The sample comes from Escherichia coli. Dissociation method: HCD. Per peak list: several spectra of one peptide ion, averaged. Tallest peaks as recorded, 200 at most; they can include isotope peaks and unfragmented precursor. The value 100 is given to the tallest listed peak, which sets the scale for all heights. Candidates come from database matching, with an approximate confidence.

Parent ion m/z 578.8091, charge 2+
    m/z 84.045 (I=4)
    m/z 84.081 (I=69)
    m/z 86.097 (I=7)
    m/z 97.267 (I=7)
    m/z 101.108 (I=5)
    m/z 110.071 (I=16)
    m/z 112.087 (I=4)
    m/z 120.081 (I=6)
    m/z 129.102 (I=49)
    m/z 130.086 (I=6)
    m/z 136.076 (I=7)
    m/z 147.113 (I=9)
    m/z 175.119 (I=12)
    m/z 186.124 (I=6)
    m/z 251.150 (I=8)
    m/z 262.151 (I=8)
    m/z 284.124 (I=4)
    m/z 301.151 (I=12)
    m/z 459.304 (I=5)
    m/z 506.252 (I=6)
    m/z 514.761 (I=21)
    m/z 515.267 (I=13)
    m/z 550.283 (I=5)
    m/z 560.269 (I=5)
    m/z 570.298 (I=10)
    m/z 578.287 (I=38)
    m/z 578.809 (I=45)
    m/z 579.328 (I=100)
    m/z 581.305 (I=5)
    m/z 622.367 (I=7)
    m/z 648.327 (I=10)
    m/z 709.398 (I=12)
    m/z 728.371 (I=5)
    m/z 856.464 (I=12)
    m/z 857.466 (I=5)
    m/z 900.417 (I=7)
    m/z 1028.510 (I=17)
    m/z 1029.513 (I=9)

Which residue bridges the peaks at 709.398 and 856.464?
The separation is 147.066, consistent with phenylalanine (F) at residue mass 147.068.

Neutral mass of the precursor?
From (m/z − 1.00728) × 2 we get 1155.604 Da.

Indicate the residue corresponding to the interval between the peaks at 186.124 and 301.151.
Gap 115.027: aspartate (D), residue mass 115.027.

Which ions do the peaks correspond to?
147.11 (y1 +K); 459.30 (y4 +VGR); 622.37 (y5 +Y); 709.40 (y6 +S); 856.46 (y7 +F); 1028.51 (y9 +GD); 514.76 (y9++); 186.12 (b2 +KG); 301.15 (b3 +D); 129.10 (y1-H2O); 130.09 (y1-NH3); 506.25 (y9-NH3++); 284.12 (b3-NH3); 101.11 (a1); 570.30 (parent-NH3++); 578.81 (parent++); 84.08 (K-NH3 immonium); 112.09 (R-NH3 immonium); 120.08 (F immonium); 136.08 (Y immonium); 515.27 (y9++ M+1); 857.47 (y7 M+1); 1029.51 (y9 M+1)

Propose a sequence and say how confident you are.
KGDFSYVGRK 99%

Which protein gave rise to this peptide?
sn-glycerol-3-phosphate-binding periplasmic protein UgpB (ugpB, P0AG80), residues 243 to 252.

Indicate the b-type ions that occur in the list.
b2 and b3.

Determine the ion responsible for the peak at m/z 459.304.
The peak at m/z 459.304 comes from y4, that is, the last 4 residues (VGRK), charge 1+.

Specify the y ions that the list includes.
y1, y4, y5, y6, y7 and y9.